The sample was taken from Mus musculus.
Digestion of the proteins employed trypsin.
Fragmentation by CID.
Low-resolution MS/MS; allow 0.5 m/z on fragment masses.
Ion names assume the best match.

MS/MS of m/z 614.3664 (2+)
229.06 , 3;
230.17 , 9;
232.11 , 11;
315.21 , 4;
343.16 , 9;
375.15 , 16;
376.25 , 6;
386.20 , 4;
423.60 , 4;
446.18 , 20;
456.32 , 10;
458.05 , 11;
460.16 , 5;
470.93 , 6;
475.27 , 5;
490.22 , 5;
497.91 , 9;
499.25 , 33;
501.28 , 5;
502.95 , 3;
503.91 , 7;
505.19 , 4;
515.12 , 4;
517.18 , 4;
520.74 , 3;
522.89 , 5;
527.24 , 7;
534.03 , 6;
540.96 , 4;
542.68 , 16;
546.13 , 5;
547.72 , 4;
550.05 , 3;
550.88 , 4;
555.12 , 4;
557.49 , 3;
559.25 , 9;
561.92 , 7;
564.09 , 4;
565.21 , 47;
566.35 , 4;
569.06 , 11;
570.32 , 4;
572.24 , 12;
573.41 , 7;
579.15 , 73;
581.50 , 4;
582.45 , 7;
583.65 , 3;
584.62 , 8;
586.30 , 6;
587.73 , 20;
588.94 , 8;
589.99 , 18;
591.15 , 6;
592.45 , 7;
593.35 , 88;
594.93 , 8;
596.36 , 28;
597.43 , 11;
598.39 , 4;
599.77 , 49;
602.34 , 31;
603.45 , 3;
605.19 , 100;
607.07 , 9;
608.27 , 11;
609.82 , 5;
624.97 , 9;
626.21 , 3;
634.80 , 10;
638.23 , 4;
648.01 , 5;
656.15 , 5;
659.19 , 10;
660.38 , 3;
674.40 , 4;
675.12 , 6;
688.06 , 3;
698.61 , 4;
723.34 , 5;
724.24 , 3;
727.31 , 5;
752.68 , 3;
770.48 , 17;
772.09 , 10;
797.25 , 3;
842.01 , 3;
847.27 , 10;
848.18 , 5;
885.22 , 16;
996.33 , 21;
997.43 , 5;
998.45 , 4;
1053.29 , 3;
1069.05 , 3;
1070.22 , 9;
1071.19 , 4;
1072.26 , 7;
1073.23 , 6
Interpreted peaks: 232.11 -> y2; 315.21 -> a1; 343.16 -> b1; 456.32 -> b2; 458.05 -> y4; 555.12 -> y5-NH3; 572.24 -> y5; 605.19 -> parent-H2O++; 659.19 -> y6; 660.38 -> y6 13C; 770.48 -> b5; 772.09 -> y7; 885.22 -> y8; 996.33 -> b7; 997.43 -> b7 13C
Call: [TMT6plex]-LLLSNPEGR
Chance of being right: 0.99
Precursor error: -0.3 ppm | Bonds covered: 6 of 8 | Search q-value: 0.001 | Neutral mass: 1226.718 Da